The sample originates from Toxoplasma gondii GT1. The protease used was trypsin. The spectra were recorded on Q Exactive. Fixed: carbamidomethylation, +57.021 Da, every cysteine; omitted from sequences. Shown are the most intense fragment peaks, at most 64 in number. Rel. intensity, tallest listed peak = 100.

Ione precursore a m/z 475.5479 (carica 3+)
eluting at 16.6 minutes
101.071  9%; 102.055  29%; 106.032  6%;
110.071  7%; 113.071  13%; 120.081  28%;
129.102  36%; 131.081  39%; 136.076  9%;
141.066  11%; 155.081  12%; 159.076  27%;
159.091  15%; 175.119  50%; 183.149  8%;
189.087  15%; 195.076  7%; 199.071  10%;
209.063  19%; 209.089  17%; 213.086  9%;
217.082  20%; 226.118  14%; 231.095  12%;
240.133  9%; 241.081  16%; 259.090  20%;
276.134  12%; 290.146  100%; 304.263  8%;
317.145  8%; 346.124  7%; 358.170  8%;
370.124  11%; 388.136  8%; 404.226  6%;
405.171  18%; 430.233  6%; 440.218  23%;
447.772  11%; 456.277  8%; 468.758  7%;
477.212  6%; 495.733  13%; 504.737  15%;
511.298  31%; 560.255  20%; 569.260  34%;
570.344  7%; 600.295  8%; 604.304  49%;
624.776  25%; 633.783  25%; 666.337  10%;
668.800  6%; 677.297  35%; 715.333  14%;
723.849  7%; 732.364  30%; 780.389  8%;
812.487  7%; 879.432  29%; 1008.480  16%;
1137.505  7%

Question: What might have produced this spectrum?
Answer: {"ASEEEFQKADDR": "high"}

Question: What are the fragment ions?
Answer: 101.071 [imm. Q] | 102.055 [imm. E] | 120.081 [imm. F] | 131.081 [a2+] | 141.066 [b2-H2O+] | 159.076 [b2+] | 175.119 [y1+] | 189.087 [int SE-CO] | 199.071 [int SE-H2O] | 217.082 [int SE] | 231.095 [int EE-CO] | 241.081 [int EE-H2O] | 259.090 [int EE] | 276.134 [int FQ] | 290.146 [y2+] | 346.124 [int SEE] | 358.170 [y6-NH3++] | 370.124 [int EEE-H2O] | 388.136 [int EEE] | 404.226 [int FQK] | 405.171 [y3+] | 440.218 [y7++] | 495.733 [y8-H2O++] | 504.737 [y8++] | 560.255 [y9-H2O++] | 569.260 [y9++] | 604.304 [y5+] | 624.776 [y10-H2O++] | 633.783 [y10++] | 677.297 [y11++] | 715.333 [y6-NH3+] | 732.364 [y6+] | 879.432 [y7+] | 1008.480 [y8+] | 1137.505 [y9+]

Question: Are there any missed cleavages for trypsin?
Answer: Count: 1. Location: after K8.

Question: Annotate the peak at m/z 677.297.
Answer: The annotation at m/z 677.297 is y11++, which stands for the last 11 residues (SEEEFQKADDR), charge 2+.

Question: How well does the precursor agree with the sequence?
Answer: Computed m/z 475.5478, giving +0.2 ppm error.

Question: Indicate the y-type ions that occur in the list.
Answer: y1, y2, y3, y5, y6, y7, y8, y9, y10 and y11.